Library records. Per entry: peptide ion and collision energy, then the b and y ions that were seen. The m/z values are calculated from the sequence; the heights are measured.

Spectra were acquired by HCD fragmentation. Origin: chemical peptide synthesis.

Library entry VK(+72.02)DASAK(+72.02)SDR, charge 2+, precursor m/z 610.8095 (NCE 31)
175.119 28 y1
287.148 1 b5^2+
290.146 4 y2
300.192 25 b2
377.178 9 y3
415.219 15 b3
461.217 2 y8^2+
486.256 2 b4
561.275 16 y9^2+
577.294 7 y4
644.325 1 b6
648.331 11 y5
735.363 20 y6
806.400 28 y7
921.427 100 y8
1121.543 10 y9

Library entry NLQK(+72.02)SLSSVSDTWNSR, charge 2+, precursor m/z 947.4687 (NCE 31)
175.119 39 y1
228.134 33 b2
262.151 11 y2
356.193 48 b3
376.194 41 y3
515.282 21 b9^2+
562.273 13 y4
616.312 12 b11^2+
626.302 21 y11^2+
663.321 25 y5
666.836 3 b12^2+
759.875 5 b13^2+
778.348 29 y6
865.380 48 y7
890.447 49 y15^2+
964.448 17 y8
1029.557 2 b9
1051.480 70 y9
1116.589 2 b10
1138.512 100 y10
1251.596 41 y11
1338.628 75 y12
1538.745 24 y13
1666.803 3 y14

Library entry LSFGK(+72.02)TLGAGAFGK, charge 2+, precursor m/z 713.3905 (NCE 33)
147.113 100 y1
201.123 48 b2
204.134 28 y2
351.203 29 y3
422.240 18 y4
479.261 23 y5
550.298 13 y6
607.320 59 y7
720.404 28 y8
821.452 39 y9
1078.589 37 y11
1225.658 29 y12

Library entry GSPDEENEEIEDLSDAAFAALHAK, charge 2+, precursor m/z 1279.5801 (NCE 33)
355.209 86 y3
468.293 100 y4
539.330 62 y5
610.367 51 y6
757.436 79 y7
1101.569 58 y11

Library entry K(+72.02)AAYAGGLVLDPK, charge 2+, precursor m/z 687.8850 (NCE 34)
147.113 9 y1
244.166 44 y2
272.160 100 b2
343.198 92 b3
359.193 2 y3
371.229 1 y7^2+
452.250 13 b9^2+
472.277 4 y4
571.345 2 y5
691.341 10 b7

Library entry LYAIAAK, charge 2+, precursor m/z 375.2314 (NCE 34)
147.113 76 y1
218.150 4 y2
277.155 11 b2
348.192 4 b3
473.308 100 y5

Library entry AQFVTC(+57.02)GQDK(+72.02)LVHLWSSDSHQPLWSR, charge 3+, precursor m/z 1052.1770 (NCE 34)
175.119 16 y1
200.103 100 b2
262.151 10 y2
347.171 55 b3
446.240 5 b4
448.230 8 y3
561.314 2 y4
658.367 56 y5
743.347 3 y12^2+
786.426 14 y6
868.419 8 y14^2+
917.953 4 y15^2+
923.485 5 y7
1010.517 29 y8
1074.553 6 y17^2+
1125.544 4 y9
1132.066 7 y18^2+
1212.576 9 y10
1224.606 16 y20^2+
1299.608 24 y11
1485.687 29 y12
1598.771 19 y13
1735.830 20 y14
1834.898 4 y15

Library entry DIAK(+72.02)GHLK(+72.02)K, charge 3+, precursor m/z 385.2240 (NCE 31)
147.113 54 y1
229.118 16 b2
279.150 1 b5^2+
299.190 2 y4^2+
300.155 4 b3
327.700 1 y5^2+
347.229 100 y2
427.758 5 y6^2+
460.313 2 y3
463.277 16 y7^2+
504.280 4 b8^2+
654.393 10 y5
854.509 1 y6

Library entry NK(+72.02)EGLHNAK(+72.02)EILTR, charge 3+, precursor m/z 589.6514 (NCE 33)
175.119 98 y1
276.167 76 y2
315.166 100 b2
376.190 13 b6^2+
389.251 54 y3
444.209 68 b3
502.335 60 y4
577.320 44 y9^2+
631.377 92 y5
662.373 20 y11^2+
726.894 23 y12^2+
751.373 9 b6
831.493 46 y6
902.531 54 y7
936.453 11 b8
1016.573 81 y8
1153.632 11 y9